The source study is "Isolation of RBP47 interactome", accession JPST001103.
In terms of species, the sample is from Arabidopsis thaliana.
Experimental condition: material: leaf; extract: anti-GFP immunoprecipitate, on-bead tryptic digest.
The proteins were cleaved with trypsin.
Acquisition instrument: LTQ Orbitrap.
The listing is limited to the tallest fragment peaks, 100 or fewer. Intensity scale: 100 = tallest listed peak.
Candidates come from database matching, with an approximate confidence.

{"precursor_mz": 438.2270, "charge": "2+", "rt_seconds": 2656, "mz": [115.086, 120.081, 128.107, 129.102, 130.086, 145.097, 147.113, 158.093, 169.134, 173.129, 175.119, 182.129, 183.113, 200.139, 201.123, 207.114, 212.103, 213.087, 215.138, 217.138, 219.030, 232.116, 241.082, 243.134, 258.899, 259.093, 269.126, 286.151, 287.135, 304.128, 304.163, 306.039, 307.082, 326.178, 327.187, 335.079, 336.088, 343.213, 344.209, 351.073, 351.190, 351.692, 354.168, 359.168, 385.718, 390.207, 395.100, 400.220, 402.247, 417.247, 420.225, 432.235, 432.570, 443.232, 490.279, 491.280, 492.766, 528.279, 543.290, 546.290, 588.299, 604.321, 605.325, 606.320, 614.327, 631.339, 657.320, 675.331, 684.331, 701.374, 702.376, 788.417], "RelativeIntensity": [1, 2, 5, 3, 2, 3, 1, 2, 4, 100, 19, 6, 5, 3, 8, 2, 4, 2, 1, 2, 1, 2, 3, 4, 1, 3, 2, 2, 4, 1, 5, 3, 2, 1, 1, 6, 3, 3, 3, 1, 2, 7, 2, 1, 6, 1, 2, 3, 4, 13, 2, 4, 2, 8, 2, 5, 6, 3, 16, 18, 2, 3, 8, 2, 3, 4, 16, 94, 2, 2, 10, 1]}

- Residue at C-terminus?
  Arginine, R.

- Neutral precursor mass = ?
  Neutral mass = 2 × (m/z − 1.00728) = 874.439 Da.

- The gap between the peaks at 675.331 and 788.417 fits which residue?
  Gap: 113.086 | Match: leucine or isoleucine (L/I) | Residue mass: 113.084

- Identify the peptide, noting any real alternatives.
  SIEELER [almost certain]

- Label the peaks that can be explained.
  y1-NH3 = 158.093, a2 = 173.129, y1 = 175.119, b2-H2O = 183.113, b2 = 201.123, internal IE-CO = 215.138, internal EE-H2O = 241.082, internal IE = 243.134, internal EE = 259.093, y2-H2O = 286.151, y2-NH3 = 287.135, y2 = 304.163, y3-NH3 = 400.220, y3 = 417.247, y4-H2O = 528.279, y4 = 546.290, y5-H2O = 657.320, y5 = 675.331, y6 = 788.417

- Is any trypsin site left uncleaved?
  Zero missed sites.